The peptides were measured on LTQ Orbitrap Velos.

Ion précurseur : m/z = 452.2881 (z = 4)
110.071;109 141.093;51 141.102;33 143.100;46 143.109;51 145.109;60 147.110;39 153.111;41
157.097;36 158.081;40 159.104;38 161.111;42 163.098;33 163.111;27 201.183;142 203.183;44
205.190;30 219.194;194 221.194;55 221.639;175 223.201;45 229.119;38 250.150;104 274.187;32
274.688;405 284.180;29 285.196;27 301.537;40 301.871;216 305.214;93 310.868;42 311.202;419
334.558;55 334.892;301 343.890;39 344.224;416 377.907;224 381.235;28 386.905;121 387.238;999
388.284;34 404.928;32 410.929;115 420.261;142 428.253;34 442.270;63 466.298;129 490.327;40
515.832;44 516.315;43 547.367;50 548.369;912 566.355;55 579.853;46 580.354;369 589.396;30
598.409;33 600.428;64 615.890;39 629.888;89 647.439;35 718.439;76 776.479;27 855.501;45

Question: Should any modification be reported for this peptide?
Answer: Yes, the following: an iTRAQ 8-plex tag on the N-terminus, an iTRAQ 8-plex tag on K3 and an iTRAQ 8-plex tag on K8.

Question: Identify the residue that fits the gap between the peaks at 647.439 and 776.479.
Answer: A gap of 129.040 fits glutamate (E), residue mass 129.043.

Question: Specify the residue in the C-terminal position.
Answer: Lysine, written K.

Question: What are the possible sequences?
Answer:
- [iTRAQ8plex]-HGK[iTRAQ8plex]VEVPK[iTRAQ8plex], 0.95

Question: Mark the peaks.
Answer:
Imm-H: 110.07
b1^2: 221.64
int(VE): 229.12
b2^2: 250.15
y2^2: 274.69
intact tag: 305.21
b3^3: 311.20
b4^3: 344.22
b5^3: 387.24
b6^3: 420.26
b1: 442.27
b3^2: 466.30
int(GK[iTRAQ8plex]): 490.33
b4^2: 515.83
y2: 548.37
b5^2: 580.35
int(GK[iTRAQ8plex]V): 589.40
b6^2: 629.89
y3: 647.44
int(GK[iTRAQ8plex]VE): 718.44
y4: 776.48

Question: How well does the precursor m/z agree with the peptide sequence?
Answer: From the calculated m/z, 452.2896, an error of -3.2 ppm follows.

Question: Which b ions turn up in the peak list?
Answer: b1, b2, b3, b4, b5 and b6.

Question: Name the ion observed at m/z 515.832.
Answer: m/z 515.832 = b4^2; the first 4 residues (HGKV), charge 2+.

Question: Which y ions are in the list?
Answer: y2, y3 and y4.